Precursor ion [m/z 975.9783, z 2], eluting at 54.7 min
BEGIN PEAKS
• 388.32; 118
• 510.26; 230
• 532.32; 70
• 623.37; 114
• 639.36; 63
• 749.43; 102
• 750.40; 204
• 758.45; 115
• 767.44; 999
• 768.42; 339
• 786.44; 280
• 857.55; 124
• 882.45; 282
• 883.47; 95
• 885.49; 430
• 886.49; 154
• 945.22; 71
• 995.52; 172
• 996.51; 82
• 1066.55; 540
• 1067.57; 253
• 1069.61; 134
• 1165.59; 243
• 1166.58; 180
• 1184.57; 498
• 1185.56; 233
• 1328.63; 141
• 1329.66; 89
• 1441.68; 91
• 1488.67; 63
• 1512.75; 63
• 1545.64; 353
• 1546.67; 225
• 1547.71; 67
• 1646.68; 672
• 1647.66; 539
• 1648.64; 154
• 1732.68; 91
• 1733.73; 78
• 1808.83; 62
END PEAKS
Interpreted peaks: 510.26 is y4, 623.37 is b3, 639.36 is y5, 749.43 is y6-18, 750.40 is y6-17, 758.45 is a4, 767.44 is y6, 768.42 is y6 13C, 786.44 is b4, 857.55 is a5, 882.45 is y7, 883.47 is y7 13C, 885.49 is b5, 886.49 is b5 13C, 995.52 is y8, 996.51 is y8 13C, 1066.55 is y9, 1067.57 is y9 13C, 1069.61 is b7, 1165.59 is y10, 1184.57 is b8, 1185.56 is b8 13C, 1328.63 is y11, 1329.66 is y11 13C, 1441.68 is b10, 1488.67 is y12, 1512.75 is b11, 1545.64 is y13, 1546.67 is y13 13C
Call: (+304.21)-TGC(+57.02)YVALDQEAYTR
Confidence in the match: 99%
Mods: an iTRAQ 8-plex tag on the N-terminus and carbamidomethylation on C3 | Elemental formula: C77[13C]7H131N22[15N]O28S | Monoisotopic mass: 1949.9460 Da | Mass error: -2.0 ppm | Intensity explained: 76% | Cleavages seen: 11 of 13 | Protein: Arachidonate--CoA ligase (Slc27a4, A6JTS4) | Residues: 622-635 | Measured neutral mass: 1949.942 Da | Stretches of unproven order: Y12-R14

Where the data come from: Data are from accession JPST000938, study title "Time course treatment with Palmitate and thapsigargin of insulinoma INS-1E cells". Sample species: Rattus rattus. Sample details: material: INS-1E insulinoma cells; strain: INS-1E. Enzyme: trypsin. The mass spectrometer used was LTQ Orbitrap Velos, with CID as the fragmentation method. The fragment scans are low resolution (about ±0.5 m/z).